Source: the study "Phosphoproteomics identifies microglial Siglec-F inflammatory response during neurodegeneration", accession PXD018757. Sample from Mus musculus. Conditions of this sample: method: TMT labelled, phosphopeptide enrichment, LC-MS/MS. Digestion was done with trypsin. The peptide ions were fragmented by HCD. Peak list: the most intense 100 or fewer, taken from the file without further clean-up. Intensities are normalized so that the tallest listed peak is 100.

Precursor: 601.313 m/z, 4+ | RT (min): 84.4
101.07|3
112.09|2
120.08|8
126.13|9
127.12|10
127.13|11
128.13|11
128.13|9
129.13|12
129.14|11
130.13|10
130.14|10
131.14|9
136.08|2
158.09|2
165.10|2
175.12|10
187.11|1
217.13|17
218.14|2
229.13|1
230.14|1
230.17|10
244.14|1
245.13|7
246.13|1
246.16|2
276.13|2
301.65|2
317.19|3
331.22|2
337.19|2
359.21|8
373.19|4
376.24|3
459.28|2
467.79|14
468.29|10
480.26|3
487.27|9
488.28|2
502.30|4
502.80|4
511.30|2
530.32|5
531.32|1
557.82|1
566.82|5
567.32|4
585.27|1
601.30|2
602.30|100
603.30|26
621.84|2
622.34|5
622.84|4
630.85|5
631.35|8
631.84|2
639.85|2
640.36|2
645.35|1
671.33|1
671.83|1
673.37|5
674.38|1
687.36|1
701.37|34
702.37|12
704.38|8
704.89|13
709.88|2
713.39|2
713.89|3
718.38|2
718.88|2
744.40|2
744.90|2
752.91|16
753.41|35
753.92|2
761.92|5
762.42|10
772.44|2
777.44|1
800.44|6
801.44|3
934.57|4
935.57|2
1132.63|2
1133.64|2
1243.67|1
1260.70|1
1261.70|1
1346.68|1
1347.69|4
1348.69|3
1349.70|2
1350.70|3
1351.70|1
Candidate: (+229.16)-EQDVVPFQES(+79.97)PK(+229.16)YAAR [0.99]
Modified residues: a TMT 6/10/11-plex tag on the N-terminus, phosphorylation on S10 and a TMT 6/10/11-plex tag on K12 | Formula: C99[13C]8H167N24[15N]2O34P | Calculated monoisotopic mass: 2401.2085 Da | Intensity explained: 60% | Protein's organism: Mus musculus | Neutral mass: 2401.223 Da
Assignments:
m/z 101.07: immonium Q
m/z 112.09: immonium R-17
m/z 120.08: immonium F
m/z 126.13: reporter ion
m/z 127.12: reporter ion
m/z 127.13: reporter ion
m/z 128.13: reporter ion
m/z 128.13: reporter ion
m/z 129.13: reporter ion
m/z 129.14: reporter ion
m/z 130.13: reporter ion
m/z 130.14: reporter ion
m/z 131.14: reporter ion
m/z 136.08: immonium Y
m/z 158.09: y1-17
m/z 175.12: y1
m/z 217.13: int(PF-28)
m/z 218.14: int(PF-28) isotope
m/z 229.13: y2-17
m/z 230.17: tag ion
m/z 245.13: int(PF)
m/z 246.13: int(PF) isotope
m/z 246.16: y2
m/z 276.13: int(FQ)
m/z 317.19: y3
m/z 331.22: a1
m/z 359.21: b1
m/z 373.19: int(PFQ)
m/z 459.28: a2
m/z 467.79: y6(2+)
m/z 468.29: y6(2+) isotope
m/z 480.26: y4
m/z 487.27: b2
m/z 488.28: b2 isotope
m/z 502.30: y7-98(2+)
m/z 502.80: y7-98(2+) isotope
m/z 566.82: y8-98(2+)
m/z 567.32: y8-98(2+) isotope
m/z 585.27: b3-17
m/z 630.85: y9-98(2+)
m/z 631.35: y9-98(2+) isotope
m/z 671.33: y9-17(2+)
m/z 671.83: y9-17(2+) isotope
m/z 673.37: a4
m/z 674.38: a4 isotope
m/z 701.37: b4
m/z 702.37: b4 isotope
m/z 704.38: y10-98(2+)
m/z 704.89: y10-98(2+) isotope
m/z 752.91: y11-98(2+)
m/z 772.44: a5
m/z 800.44: b5
m/z 801.44: b5 isotope
m/z 934.57: y6
m/z 935.57: y6 isotope
m/z 1132.63: y8-98
m/z 1133.64: y8-98 isotope
m/z 1260.70: y9-98
m/z 1261.70: y9-98 isotope